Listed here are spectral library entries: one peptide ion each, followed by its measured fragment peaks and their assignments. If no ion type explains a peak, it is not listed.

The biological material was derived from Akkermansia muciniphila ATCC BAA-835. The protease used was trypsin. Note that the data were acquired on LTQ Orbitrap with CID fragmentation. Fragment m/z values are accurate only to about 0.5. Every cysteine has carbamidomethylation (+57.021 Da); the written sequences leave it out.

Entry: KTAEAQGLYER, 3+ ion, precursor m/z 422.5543
175.02 30 = y1
301.04 104 = b3
304.01 159 = y2
306.28 106 = b6-18(2+)
315.08 493 = b6(2+)
319.06 153 = y5(2+)
343.66 165 = b7(2+)
400.11 826 = b8(2+)
430.25 58 = b4
467.24 999 = y3
481.60 163 = b9(2+)
501.21 227 = b5
518.76 185 = y9(2+)
546.07 83 = b10(2+)
580.39 60 = y4
629.21 269 = b6
630.40 33 = b6 M+1
686.29 276 = b7
799.34 58 = b8
Est. probability: 99%

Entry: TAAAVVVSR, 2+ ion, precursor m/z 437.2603
145.06 157 = a2
172.83 392 = b2
175.07 104 = y1
244.02 232 = b3
262.28 267 = y2
315.12 472 = b4
351.14 112 = y7(2+)
361.30 401 = y3
414.00 903 = b5
460.34 884 = y4
513.07 419 = b6
559.30 640 = y5
630.32 793 = y6
631.42 139 = y6 M+1
701.47 999 = y7
Est. probability: 99%

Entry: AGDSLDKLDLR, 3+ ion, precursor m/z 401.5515
128.89 59 = b2
175.03 42 = y1
244.11 30 = b3
288.30 270 = y2
331.15 21 = b4
344.47 34 = b7(2+)
380.18 76 = y6(2+)
436.85 124 = y7(2+)
444.11 31 = b5
449.19 61 = b9-18(2+)
458.21 162 = b9(2+)
480.24 353 = y8(2+)
528.76 51 = y9-18(2+)
537.82 930 = y9(2+)
541.23 21 = b6-18
557.33 120 = y10-18(2+)
559.17 21 = b6
566.32 999 = y10(2+)
Est. probability: 99%